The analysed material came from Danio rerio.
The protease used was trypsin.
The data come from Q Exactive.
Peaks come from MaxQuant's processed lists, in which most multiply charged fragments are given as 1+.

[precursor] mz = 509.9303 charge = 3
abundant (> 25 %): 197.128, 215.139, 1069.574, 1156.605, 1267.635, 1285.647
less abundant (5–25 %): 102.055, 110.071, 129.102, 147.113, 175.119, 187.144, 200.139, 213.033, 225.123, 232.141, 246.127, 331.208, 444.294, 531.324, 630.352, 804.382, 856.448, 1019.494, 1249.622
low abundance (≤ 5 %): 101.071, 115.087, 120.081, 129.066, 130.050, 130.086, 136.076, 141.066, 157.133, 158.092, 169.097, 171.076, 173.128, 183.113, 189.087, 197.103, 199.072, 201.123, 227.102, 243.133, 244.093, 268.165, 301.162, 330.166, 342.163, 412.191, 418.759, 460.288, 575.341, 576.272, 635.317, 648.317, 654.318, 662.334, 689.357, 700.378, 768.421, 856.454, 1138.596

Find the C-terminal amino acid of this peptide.
That is arginine (R).

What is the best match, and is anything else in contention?
* ELESGRPEGEIVGR (very strong)

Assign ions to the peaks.
- a1, 102.055
- y1-17, 158.092
- y1, 175.119
- a2, 215.139
- b2-18, 225.123
- int(PE), 227.102
- y2, 232.141
- b2, 243.133
- int(SGR), 301.162
- int(LES), 330.166
- y3, 331.208
- y4, 444.294
- y6, 630.352
- b6-18, 654.318
- y8, 856.454
- y10, 1069.574
- y11-18, 1138.596
- y11, 1156.605
- y12-18, 1267.635
- y12, 1285.647

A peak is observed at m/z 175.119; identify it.
m/z 175.119 is due to y1, that is, the last residue (R), charge 1+.